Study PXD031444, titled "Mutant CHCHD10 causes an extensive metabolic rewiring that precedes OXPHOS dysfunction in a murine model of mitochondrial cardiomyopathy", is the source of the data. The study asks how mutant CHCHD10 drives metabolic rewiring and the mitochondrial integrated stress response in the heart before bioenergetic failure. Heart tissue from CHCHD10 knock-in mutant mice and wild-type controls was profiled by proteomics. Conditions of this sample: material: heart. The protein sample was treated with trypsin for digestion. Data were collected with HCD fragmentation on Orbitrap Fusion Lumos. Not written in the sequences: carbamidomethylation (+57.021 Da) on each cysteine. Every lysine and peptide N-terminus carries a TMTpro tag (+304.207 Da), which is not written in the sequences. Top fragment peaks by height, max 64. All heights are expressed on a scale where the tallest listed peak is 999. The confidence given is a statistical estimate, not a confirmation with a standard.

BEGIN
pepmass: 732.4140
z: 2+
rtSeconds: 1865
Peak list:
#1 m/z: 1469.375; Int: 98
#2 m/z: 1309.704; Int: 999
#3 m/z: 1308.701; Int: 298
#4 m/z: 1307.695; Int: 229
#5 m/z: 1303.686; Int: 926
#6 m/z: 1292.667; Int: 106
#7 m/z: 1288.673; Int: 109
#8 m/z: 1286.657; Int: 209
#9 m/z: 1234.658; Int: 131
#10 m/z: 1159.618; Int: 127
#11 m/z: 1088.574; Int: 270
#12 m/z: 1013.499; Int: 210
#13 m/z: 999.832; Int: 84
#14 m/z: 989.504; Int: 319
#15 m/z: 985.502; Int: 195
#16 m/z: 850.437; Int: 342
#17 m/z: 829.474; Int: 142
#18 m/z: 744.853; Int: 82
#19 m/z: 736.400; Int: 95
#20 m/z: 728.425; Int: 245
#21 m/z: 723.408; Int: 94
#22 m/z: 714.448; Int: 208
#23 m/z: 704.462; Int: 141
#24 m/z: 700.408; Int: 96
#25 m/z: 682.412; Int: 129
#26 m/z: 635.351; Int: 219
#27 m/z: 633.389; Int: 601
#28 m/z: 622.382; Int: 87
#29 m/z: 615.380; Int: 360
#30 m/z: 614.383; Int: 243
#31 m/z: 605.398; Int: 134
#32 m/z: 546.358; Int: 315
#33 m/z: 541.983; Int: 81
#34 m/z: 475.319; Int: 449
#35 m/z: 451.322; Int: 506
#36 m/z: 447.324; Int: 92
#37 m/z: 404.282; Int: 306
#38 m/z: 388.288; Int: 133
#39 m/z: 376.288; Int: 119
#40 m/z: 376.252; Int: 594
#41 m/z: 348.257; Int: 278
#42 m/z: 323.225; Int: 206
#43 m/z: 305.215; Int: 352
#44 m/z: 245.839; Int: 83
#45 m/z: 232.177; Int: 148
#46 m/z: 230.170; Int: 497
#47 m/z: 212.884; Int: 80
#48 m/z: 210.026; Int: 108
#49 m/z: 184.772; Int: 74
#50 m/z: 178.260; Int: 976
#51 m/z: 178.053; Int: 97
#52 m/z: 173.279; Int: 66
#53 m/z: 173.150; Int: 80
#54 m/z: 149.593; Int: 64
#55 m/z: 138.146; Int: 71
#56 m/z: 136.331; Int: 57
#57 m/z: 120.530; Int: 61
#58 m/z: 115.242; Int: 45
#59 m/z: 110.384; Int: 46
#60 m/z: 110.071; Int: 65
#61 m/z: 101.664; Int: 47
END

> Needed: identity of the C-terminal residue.
K (lysine).

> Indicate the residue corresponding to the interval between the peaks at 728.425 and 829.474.
Taking the difference yields 101.049, in agreement with threonine (T), residue mass 101.048.

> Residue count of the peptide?
7 residues long.

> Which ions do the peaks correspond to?
y1 +K	451.322
y2 +Y	614.383
y3 +N	728.425
y4 +T	829.474
y5 +C	989.504
y6 +V	1088.574
b1 +A	376.252
b2 +V	475.319
b3 +C	635.351
b4 +T	736.400
b5 +N	850.437
b6 +Y	1013.499
a1	348.257
a2	447.324
precursor-H2O^2	723.408
tag ion	305.215

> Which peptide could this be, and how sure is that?
AVCTNYK
Reliability: 99%